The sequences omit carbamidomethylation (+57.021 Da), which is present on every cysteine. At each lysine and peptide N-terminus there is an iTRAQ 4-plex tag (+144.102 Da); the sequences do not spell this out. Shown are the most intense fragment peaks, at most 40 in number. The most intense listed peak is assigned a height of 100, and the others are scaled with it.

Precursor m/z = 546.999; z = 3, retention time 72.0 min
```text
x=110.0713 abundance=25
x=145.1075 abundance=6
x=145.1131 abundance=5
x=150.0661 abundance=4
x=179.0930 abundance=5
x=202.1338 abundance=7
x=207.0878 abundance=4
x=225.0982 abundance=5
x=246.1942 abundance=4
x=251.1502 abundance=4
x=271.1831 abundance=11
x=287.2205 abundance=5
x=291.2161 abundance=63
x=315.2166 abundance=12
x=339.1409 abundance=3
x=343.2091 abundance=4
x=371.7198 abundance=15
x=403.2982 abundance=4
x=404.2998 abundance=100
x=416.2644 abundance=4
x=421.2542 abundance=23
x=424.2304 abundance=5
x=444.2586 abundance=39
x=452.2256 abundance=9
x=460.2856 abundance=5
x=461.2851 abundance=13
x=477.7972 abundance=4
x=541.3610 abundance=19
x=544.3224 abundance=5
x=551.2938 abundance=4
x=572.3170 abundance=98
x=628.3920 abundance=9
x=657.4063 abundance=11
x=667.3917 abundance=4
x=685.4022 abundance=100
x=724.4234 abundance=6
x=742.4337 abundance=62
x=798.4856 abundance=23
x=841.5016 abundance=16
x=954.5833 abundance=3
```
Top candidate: GLEQLLVGGSHLK
Confidence: near certain
Also possible: none
Modified residues: only the fixed ones
Chemical formula: C68[13C]6H127N19[15N]2O20
Cleavages seen: 12 of 12
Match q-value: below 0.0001
Protein match: Collagen alpha-1(VI) chain (COL6A1, P12109)
Protein's organism: Homo sapiens
Fragment ions:
```text
x=110.0713 abundance=25 ann=imm(H)
x=145.1075 abundance=6 ann=unknown
x=145.1131 abundance=5 ann=unknown
x=150.0661 abundance=4 ann=unknown
x=179.0930 abundance=5 ann=unknown
x=202.1338 abundance=7 ann=b1
x=207.0878 abundance=4 ann=int SH-H2O
x=225.0982 abundance=5 ann=int SH
x=246.1942 abundance=4 ann=unknown
x=251.1502 abundance=4 ann=int HL
x=271.1831 abundance=11 ann=y3^2
x=287.2205 abundance=5 ann=a2
x=291.2161 abundance=63 ann=y1
x=315.2166 abundance=12 ann=b2
x=339.1409 abundance=3 ann=int GGSH
x=343.2091 abundance=4 ann=y5^2
x=371.7198 abundance=15 ann=y6^2
x=403.2982 abundance=4 ann=unknown
x=404.2998 abundance=100 ann=y2
x=416.2644 abundance=4 ann=a3
x=421.2542 abundance=23 ann=y7^2
x=424.2304 abundance=5 ann=unknown
x=444.2586 abundance=39 ann=b3
x=452.2256 abundance=9 ann=unknown
x=460.2856 abundance=5 ann=unknown
x=461.2851 abundance=13 ann=unknown
x=477.7972 abundance=4 ann=y8^2
x=541.3610 abundance=19 ann=y3
x=544.3224 abundance=5 ann=a4
x=551.2938 abundance=4 ann=unknown
x=572.3170 abundance=98 ann=b4
x=628.3920 abundance=9 ann=y4
x=657.4063 abundance=11 ann=a5
x=667.3917 abundance=4 ann=b5-H2O
x=685.4022 abundance=100 ann=b5
x=724.4234 abundance=6 ann=y6-H2O
x=742.4337 abundance=62 ann=y6
x=798.4856 abundance=23 ann=b6
x=841.5016 abundance=16 ann=y7
x=954.5833 abundance=3 ann=b8
```

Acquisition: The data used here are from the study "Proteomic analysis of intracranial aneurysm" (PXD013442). The specimen is from Homo sapiens. Recorded for this sample: material: brain vessel tissue; groups in itraq mix: control and three intracranial aneurysm subgroups (pooled). Enzymatic digestion was performed using trypsin. Measured on LTQ Orbitrap (HCD).